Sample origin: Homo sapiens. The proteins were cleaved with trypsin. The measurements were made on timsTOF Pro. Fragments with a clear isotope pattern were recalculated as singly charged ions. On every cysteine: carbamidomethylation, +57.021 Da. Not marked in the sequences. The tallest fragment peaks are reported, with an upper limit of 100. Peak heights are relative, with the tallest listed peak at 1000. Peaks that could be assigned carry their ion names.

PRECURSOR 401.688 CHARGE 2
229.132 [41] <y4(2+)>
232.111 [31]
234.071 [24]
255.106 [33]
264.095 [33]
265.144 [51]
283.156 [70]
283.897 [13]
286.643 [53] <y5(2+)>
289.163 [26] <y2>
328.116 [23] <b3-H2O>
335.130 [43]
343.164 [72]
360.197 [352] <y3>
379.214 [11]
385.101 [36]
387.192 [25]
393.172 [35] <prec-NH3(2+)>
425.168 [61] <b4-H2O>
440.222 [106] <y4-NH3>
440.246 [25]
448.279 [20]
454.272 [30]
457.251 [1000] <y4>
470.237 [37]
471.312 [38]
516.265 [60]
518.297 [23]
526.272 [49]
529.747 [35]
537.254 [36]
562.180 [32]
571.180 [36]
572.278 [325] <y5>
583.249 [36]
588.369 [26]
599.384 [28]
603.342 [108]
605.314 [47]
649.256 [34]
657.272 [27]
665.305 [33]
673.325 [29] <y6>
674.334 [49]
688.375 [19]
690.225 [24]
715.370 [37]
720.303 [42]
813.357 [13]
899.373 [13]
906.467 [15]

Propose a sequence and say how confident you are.
ETDPANR
Match probability: 99%

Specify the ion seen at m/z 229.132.
m/z 229.132 corresponds to y4(2+), i.e. the last 4 residues (PANR), charge 2+.

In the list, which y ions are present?
y2, y3, y4, y5 and y6.